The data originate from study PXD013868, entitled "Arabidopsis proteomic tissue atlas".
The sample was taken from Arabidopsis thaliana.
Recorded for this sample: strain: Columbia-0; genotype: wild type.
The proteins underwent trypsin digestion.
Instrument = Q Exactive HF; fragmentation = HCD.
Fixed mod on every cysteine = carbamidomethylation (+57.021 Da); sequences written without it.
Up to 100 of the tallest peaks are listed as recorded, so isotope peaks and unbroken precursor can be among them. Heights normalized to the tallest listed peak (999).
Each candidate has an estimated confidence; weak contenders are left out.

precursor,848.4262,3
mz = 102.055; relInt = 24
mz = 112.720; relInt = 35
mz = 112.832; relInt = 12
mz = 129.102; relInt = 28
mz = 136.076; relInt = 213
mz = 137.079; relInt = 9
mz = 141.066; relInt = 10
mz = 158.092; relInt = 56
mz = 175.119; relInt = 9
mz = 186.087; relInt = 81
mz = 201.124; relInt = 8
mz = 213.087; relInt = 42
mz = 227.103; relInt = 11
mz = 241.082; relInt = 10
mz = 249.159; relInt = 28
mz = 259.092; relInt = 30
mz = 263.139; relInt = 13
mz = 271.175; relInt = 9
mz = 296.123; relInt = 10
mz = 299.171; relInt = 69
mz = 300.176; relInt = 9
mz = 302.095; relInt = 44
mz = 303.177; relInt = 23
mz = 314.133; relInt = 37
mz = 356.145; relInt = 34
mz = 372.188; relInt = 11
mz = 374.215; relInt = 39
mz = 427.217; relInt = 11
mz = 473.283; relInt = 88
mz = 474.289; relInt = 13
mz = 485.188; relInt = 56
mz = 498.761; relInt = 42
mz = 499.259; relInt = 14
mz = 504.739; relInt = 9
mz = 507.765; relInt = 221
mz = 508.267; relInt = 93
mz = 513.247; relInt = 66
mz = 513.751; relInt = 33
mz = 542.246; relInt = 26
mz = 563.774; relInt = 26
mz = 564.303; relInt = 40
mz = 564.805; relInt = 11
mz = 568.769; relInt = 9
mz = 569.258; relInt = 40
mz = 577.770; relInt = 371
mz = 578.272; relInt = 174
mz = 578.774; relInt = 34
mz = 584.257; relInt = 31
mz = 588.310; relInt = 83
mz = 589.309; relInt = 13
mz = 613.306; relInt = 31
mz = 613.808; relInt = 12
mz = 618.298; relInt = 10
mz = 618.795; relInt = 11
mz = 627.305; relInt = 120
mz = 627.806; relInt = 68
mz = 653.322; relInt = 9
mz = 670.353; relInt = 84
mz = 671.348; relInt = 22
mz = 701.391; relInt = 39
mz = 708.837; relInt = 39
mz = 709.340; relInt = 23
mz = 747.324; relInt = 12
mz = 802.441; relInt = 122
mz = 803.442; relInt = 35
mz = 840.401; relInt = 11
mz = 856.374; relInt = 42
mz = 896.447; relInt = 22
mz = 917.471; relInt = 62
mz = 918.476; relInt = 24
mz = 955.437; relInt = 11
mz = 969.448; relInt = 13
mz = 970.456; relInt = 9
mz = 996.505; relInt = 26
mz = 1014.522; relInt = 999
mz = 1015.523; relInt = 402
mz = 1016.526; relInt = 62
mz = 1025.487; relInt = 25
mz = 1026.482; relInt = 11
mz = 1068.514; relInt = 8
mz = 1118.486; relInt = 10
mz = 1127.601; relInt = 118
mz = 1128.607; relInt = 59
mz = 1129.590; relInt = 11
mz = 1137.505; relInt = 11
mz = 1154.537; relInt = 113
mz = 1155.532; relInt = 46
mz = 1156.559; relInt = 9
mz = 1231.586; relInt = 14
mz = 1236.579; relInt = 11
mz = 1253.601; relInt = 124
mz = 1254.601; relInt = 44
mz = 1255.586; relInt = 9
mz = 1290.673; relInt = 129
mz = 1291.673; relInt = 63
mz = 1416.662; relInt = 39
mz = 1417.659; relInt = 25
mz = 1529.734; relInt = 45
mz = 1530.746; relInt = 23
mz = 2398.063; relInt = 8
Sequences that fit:
#1 NALKNEPEEEVYLPDTIDVAGAR 0.99
Calculated monoisotopic mass: 2542.2551 Da
Protein: Ras-related protein RABG3c (RABG3C, Q9LW76)
Taxon: Arabidopsis thaliana
Observed mass: 2542.257 Da
Order taken from the database: N1-A2, K4-E6, P7-E8, G21-A22
Ions assigned: y1 175.119 | y3 303.177 | y4 374.215 | y5 473.283 | y6 588.310 | y7 701.391 | y8 802.441 | y9 917.471 | y10 1014.522 | y10++ 507.765 | y11 1127.601 | y11++ 564.303 | y12 1290.673 | b2 186.087 | b3 299.171 | b6 670.353 | b8 896.447 | b9 1025.487 | b9++ 513.247 | b10 1154.537 | b10++ 577.770 | b11 1253.601 | b11++ 627.305 | b12 1416.662 | b12++ 708.837 | y10-H2O 996.505 | y10-H2O++ 498.761 | b6-NH3 653.322 | b9-NH3++ 504.739 | b10-NH3 1137.505 | b10-H2O++ 568.769 | b10-NH3++ 569.258 | b11-NH3 1236.579 | b11-H2O++ 618.298 | b11-NH3++ 618.795 | a2 158.092 | a3 271.175 | int PD 213.087 | int EP 227.103 | int EE-H2O 241.082 | int EE 259.092 | int VY 263.139 | int PDT-H2O 296.123 | int PDT 314.133 | int EPE 356.145 | int KNE 372.188 | int LPDT 427.217 | int EPEE 485.188 | int PDTID 542.246 | int PEEEV 584.257 | int PEEEVY 747.324 | imm E 102.055 | imm Y 136.076 | imm Y isotope 137.079 | b3 isotope 300.176 | y5 isotope 474.289 | y10-H2O++ isotope 499.259 | y10++ isotope 508.267 | b9++ isotope 513.751 | y11++ isotope 564.805 | b10++ isotope 578.272 | b10++ 2nd isotope 578.774 | y6 isotope 589.309 | b11++ isotope 627.806 | b12++ isotope 709.340 | y8 isotope 803.442 | y9 isotope 918.476 | y10 isotope 1015.523 | y10 2nd isotope 1016.526 | b9 isotope 1026.482 | y11 isotope 1128.607 | b10 isotope 1155.532 | b11 isotope 1254.601 | y12 isotope 1291.673 | b12 isotope 1417.659